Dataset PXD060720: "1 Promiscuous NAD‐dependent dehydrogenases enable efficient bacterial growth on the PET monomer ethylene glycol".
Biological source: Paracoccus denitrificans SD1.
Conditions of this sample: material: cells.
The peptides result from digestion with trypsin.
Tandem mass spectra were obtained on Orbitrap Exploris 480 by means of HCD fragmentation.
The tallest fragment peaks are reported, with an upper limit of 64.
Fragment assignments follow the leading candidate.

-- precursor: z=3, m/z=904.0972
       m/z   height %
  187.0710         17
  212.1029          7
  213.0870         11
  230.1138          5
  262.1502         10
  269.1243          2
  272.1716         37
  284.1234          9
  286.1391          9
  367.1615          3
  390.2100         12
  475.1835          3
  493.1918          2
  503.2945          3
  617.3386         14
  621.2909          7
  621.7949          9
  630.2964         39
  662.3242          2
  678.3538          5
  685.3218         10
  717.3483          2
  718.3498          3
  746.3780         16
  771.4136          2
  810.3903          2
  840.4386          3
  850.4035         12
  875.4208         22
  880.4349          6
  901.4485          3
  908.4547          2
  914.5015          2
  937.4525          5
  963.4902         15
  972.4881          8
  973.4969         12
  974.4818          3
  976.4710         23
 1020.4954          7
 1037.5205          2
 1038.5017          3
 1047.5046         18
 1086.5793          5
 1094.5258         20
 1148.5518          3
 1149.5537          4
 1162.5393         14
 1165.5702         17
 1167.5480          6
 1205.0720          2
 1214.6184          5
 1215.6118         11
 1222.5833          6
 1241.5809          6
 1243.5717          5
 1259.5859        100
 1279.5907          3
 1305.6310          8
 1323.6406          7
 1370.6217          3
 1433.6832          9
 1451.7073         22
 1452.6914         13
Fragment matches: {"b2": 187.0710, "internal-TQ-H2O": 212.1029, "internal-PD": 213.0870, "internal-TQ": 230.1138, "y2": 262.1502, "internal-PDA": 284.1234, "b3": 286.1391, "y3": 390.2100, "y4": 503.2945, "y5": 617.3386, "y11-H2O++": 621.2909, "y11-H2O++ M+1": 621.7949, "y11++": 630.2964, "b14++": 662.3242, "y12-H2O++": 685.3218, "b15-H2O++": 717.3483, "y6": 746.3780, "b9": 850.4035, "y7": 875.4208, "b10": 963.4902, "y8": 976.4710, "y9": 1047.5046, "b11": 1094.5258, "y10": 1162.5393, "b12": 1165.5702, "b13": 1222.5833, "y11-H2O": 1241.5809, "y11": 1259.5859, "b14-H2O": 1305.6310, "b14": 1323.6406, "y12-NH3": 1370.6217, "b15-H2O": 1433.6832, "b15": 1451.7073}
Candidates, best first:
#1 DAVGDALAHLMAGTQPDATEENIQSR: secure, 99%
Elemental formula: C111H180N34O43S
Calculated monoisotopic mass: 2709.2664 Da
Intensity explained: 74%
Bond coverage: 18 of 25
From protein: Glutamine-dependent NAD(+) synthetase (nadE, A1B0C1)
Residues: 356-381
Species: Paracoccus denitrificans
Measured neutral mass: 2709.270 Da